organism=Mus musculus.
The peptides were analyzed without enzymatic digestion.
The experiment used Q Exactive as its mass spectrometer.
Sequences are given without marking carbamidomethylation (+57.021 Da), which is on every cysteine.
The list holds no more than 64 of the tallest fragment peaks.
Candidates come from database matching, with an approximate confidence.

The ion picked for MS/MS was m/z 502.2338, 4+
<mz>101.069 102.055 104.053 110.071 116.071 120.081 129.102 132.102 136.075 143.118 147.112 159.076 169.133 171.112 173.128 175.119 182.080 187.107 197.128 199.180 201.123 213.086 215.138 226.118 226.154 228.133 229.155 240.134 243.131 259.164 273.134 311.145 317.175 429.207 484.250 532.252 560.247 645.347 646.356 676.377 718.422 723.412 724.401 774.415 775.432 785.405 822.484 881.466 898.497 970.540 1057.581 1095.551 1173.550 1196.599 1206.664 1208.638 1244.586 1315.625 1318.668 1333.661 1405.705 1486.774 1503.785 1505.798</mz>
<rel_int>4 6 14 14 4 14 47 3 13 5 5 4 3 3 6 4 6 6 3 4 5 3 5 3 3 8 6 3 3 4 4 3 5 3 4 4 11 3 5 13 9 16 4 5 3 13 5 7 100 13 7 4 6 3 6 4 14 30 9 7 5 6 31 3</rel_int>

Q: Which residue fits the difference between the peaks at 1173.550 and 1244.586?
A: It works out to 71.036, which fits alanine (A) (residue mass 71.037).

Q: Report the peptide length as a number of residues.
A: It contains 17 residues.

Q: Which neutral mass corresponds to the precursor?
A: 2004.906 Da, from (m/z − 1.00728) × 4.

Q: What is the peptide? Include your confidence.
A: DAKNMMAACDPRHGRYL, 99%

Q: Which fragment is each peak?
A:
| m/z | ion |
|---|---|
| 104.05 | imm. M |
| 110.07 | imm. H |
| 132.10 | y1 |
| 136.08 | imm. Y |
| 159.08 | a2 |
| 429.21 | b4 |
| 532.25 | a5 |
| 560.25 | b5 |
| 645.35 | y5 |
| 881.47 | y7-NH3 |
| 898.50 | y7 |
| 1173.55 | y9 |
| 1244.59 | y10 |
| 1315.63 | y11 |